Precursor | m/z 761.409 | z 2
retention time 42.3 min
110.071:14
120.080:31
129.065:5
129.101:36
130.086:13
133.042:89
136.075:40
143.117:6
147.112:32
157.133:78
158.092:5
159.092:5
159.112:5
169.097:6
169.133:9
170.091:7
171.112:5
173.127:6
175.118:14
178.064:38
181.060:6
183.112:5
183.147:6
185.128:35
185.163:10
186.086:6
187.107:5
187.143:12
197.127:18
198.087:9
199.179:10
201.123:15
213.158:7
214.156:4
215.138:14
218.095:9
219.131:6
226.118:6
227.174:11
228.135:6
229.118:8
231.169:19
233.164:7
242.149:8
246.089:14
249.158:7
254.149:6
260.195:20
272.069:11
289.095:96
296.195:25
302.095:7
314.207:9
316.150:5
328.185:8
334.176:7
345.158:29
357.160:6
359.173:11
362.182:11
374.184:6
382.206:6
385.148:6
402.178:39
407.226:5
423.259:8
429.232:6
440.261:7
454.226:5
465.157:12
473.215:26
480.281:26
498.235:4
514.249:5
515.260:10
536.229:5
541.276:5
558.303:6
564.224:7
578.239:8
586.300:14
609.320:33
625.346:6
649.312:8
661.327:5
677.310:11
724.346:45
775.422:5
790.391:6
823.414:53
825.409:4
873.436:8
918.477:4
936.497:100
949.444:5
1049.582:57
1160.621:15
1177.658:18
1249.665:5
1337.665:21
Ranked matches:
- AIC[+57.0215]QILVDEGYIK [90%]
Modified residues: carbamidomethylation on C3 | Formula: C68H112N16O21S | Calculated mass: 1520.7909 Da | Share of listed intensity explained: 64% | Cleavages seen: 11 of 12 | Precursor neutral mass: 1520.803 Da | Order not shown by the fragments: A1-I2
Explained peaks:
- y8, 936.497
- internal C[+57.0215]Q, 289.095
- imm C(cam), 133.042
- a2, 157.133
- y9, 1049.582
- y7, 823.414
- y6, 724.346
- imm Y, 136.075
- internal IC[+57.0215]Q, 402.178
- y1-H2O, 129.101
- b2, 185.128
- y5, 609.320
- y1, 147.112
- b3, 345.158
- b4, 473.215
- y4, 480.281
- y11, 1337.665
- y2, 260.195
- y10-NH3, 1160.621
- b5, 586.300
- y1-NH3, 130.086
- internal DEGY, 465.157
- internal IL, 227.174
- internal IL-CO, 199.179
- internal IC[+57.0215]QI, 515.260
- internal LV-CO, 185.163
- y3, 423.259
- internal LVD, 328.185
- internal QI, 242.149
- internal LV, 213.158
- internal DEG, 302.095
- internal GYI, 334.176
- a5, 558.303
- internal QI-CO, 214.156

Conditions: Sample details: organism: human gut metagenome; material: feces (ex vivo cultured gut microbiota). Protein cleavage by trypsin. Spectra were acquired by HCD fragmentation; the instrument was Orbitrap Exploris 480.